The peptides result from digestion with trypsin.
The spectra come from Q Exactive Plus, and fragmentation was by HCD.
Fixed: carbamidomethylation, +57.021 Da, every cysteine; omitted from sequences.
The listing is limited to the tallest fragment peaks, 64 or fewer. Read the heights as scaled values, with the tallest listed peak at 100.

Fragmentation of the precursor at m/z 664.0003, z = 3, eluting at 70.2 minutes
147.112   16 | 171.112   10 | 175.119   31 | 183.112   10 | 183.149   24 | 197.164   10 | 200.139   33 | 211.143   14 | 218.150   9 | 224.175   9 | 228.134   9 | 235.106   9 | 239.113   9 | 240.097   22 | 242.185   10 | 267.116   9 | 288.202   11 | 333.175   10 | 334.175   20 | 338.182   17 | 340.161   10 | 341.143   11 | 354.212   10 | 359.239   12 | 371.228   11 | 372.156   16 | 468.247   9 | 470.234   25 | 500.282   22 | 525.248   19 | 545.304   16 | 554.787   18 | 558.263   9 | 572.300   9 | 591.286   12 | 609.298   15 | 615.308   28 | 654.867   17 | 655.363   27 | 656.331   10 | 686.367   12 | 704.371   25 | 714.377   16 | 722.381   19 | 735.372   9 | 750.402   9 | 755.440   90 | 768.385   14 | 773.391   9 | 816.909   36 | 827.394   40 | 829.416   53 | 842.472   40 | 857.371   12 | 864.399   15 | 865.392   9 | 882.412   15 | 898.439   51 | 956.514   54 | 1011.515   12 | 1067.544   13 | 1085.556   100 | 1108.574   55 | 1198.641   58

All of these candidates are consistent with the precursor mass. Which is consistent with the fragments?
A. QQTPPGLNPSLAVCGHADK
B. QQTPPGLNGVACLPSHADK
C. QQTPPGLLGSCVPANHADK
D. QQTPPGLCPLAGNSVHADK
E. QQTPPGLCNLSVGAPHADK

The answer is D. b and y ions matched to peaks: 8 for A, 8 for B, 8 for C, 15 for D and 11 for E.

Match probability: 99%
Fragment ions: 1108.574 (y11), 829.416 (b16++), 898.439 (y9), 827.394 (y8), 816.909 (y16++), 704.371 (b7-H2O), 470.234 (y4), 240.097 (b2-NH3), 525.248 (internal PPGLC), 722.381 (b7), 554.787 (y11++), 147.112 (y1), 864.399 (b8-H2O), 882.412 (b8), 609.298 (b6), 768.385 (y15++), 591.286 (b6-H2O), 1011.515 (y10), 341.143 (b3-NH3), 333.175 (y3), 340.161 (b3-H2O), 656.331 (y6), 865.392 (b8-NH3), 239.113 (b2-H2O)
Probably mixed in: KLENSPLGEALR/2 at m/z 663.87, with 175.119 (y1), 242.185 (b2), 288.202 (y2), 359.239 (y3), 371.228 (b3), 545.304 (y5), 572.300 (b5), 755.440 (y7), 842.472 (y8), 956.514 (y9), 1085.556 (y10), 1198.641 (y11)